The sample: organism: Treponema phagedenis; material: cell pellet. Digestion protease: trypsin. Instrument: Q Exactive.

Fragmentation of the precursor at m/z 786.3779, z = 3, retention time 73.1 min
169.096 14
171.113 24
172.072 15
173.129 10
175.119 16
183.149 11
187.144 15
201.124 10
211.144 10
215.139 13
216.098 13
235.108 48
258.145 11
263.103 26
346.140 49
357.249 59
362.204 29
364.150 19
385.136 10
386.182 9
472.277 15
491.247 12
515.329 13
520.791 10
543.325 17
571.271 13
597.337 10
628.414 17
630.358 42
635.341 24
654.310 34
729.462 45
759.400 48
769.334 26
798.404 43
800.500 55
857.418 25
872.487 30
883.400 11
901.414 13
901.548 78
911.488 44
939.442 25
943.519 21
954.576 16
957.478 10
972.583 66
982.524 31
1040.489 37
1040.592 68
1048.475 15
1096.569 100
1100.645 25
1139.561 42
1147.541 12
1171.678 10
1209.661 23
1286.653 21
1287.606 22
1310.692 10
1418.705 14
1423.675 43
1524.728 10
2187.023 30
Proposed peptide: GIDGTELFTHFVTGIDYESQK 0.90
Modifications: none; Calculated monoisotopic mass: 2356.1223 Da; Precursor mass error: -4.4 ppm; Bond coverage: 11 of 20; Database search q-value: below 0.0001
Annotated peaks:
362.20 y3
491.25 y4
654.31 y5
769.33 y6
939.44 y8
1040.49 y9
1139.56 y10
1423.68 y12
1524.73 y13
957.48 y16(2+)
2187.02 y19
171.11 b2
1418.71 b13
258.15 a3
386.18 internal FTH
Probably co-isolated: DFTINALYYDPIK, charge 2, m/z 786.90; its peaks: b2 263.10, y3 357.25, b3 364.15, y4 472.28, y5 635.34, y6 798.40, y7 911.49, y8 982.52, y9 1096.57, y11 1310.69